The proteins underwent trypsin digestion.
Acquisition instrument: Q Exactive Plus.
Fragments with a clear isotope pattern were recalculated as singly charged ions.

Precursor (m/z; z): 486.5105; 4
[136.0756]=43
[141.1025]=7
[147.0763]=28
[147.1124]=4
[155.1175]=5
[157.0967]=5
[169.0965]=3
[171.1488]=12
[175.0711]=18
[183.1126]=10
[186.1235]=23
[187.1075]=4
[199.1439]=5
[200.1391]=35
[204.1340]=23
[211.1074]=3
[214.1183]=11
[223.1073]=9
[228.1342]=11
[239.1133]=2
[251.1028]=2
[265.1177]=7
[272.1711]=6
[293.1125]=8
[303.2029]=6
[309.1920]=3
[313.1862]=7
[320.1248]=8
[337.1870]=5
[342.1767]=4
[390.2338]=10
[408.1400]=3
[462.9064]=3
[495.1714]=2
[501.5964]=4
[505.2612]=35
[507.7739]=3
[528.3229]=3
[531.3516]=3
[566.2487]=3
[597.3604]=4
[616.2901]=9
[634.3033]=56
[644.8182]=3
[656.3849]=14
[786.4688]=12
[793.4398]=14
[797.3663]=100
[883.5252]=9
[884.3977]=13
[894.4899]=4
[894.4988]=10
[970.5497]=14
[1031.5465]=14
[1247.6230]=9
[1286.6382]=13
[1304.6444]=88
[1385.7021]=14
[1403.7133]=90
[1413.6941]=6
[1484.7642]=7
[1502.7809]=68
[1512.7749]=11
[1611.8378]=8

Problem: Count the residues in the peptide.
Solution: Length: 18 residues.

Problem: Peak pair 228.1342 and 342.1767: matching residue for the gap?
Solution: Observed difference: 114.0425. Matching residue: asparagine (N). Residue mass: 114.0429.

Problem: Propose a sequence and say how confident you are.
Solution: NLNVVVGSEHTHGAQKPR
Assignment confidence: very high

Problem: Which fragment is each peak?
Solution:
- 157.0967: internal VG
- 171.1488: internal VV-CO
- 186.1235: internal NV-CO
- 199.1439: internal VV
- 200.1391: a2
- 211.1074: b2-NH3
- 214.1183: internal NV
- 228.1342: b2
- 239.1133: internal HT
- 272.1711: y2
- 313.1862: internal NVV
- 342.1767: b3
- 501.5964: y14+++
- 528.3229: y4
- 656.3849: y6
- 793.4398: y7
- 894.4899: y8
- 1031.5465: y9
- 1247.6230: y11
- 1286.6382: y12-H2O
- 1304.6444: y12
- 1385.7021: y13-H2O
- 1403.7133: y13
- 1484.7642: y14-H2O
- 1502.7809: y14

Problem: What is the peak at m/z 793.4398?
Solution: The ion observed at m/z 793.4398 is y7. It represents the last 7 residues (HGAQKPR), charge 1+.

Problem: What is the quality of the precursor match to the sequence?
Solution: The m/z calculates to 486.5106, so the error is -0.2 ppm.